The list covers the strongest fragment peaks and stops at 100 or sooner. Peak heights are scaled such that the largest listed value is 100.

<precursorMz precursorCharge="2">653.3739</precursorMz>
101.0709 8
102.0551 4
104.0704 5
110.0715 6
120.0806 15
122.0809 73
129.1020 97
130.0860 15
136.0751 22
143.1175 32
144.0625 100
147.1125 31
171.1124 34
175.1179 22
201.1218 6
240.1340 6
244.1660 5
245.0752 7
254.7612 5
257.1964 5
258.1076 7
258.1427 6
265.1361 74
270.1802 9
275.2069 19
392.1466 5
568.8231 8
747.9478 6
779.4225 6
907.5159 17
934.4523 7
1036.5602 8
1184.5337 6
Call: GLVEKDEFIKK
Certainty: secure
Modified residues: none | Monoisotopic mass: 1304.7340 Da | Error: -0.6 ppm | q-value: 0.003 | Order not shown by the fragments: G1-L2, D6-I9
Peak assignments: imm. E at 102.06 | imm. F at 120.08 | y1-H2O at 129.10 | y1-NH3 at 130.09 | a2 at 143.12 | y1 at 147.11 | b2 at 171.11 | y2-H2O at 257.20 | b3 at 270.18 | y2 at 275.21 | DEF internal at 392.15 | y6 at 779.42 | y7 at 907.52 | y8 at 1036.56

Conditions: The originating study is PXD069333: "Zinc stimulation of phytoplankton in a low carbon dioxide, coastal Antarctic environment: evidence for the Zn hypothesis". Recorded for this sample: organism: marine phytoplankton community (marine metagenome); material: seawater particulate biomass on GFF filter; setting: coastal Antarctic surface ocean, shipboard incubation. Proteins were digested with trypsin. Instrument of acquisition: Orbitrap Fusion.